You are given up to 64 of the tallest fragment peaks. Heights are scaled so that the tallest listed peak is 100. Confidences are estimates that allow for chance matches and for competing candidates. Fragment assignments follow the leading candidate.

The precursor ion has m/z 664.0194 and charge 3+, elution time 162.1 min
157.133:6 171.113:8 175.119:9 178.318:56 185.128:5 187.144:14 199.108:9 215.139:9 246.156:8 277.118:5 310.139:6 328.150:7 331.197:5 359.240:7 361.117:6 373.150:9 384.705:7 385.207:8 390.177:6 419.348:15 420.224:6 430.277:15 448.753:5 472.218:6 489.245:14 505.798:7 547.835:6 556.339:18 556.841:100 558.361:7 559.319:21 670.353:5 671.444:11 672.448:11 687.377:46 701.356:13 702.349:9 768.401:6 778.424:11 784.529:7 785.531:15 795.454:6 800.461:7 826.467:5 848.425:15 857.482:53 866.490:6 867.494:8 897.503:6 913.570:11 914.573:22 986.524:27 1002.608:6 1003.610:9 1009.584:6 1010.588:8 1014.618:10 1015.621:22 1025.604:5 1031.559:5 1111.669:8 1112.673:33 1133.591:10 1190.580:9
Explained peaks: y1 175.119 | y2 246.156 | y3 359.240 | b3-NH3 373.150 | internal EALA 385.207 | b3 390.177 | y4 430.277 | b4-NH3 472.218 | b4 489.245 | y5 559.319 | y6-NH3 670.353 | y6 687.377 | b7-H2O 768.401 | y7 800.461 | y8 857.482 | y9 986.524 | y10 1133.591 | b11 1190.580
Putative IDs:
  QFNVPLSAFEGIQEALAR 99%
Modifications: none
Chemical formula: C90H140N24O27
Calculated mass: 1989.0320 Da
Error: +2.2 ppm
Bonds covered: 12 of 17
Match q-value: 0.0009
Precursor neutral mass: 1989.036 Da
Peptide ends: one end was not made by the enzyme
Stretches of unproven order: Q1-N3, P5-A8

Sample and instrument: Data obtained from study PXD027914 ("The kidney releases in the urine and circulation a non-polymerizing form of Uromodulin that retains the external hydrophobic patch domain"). Sample details: organism: Homo sapiens; method: Orbitrap Fusion Lumos, trypsin digest, EThcD. Peptides were generated by digestion with trypsin. Ion dissociation was performed by HCD.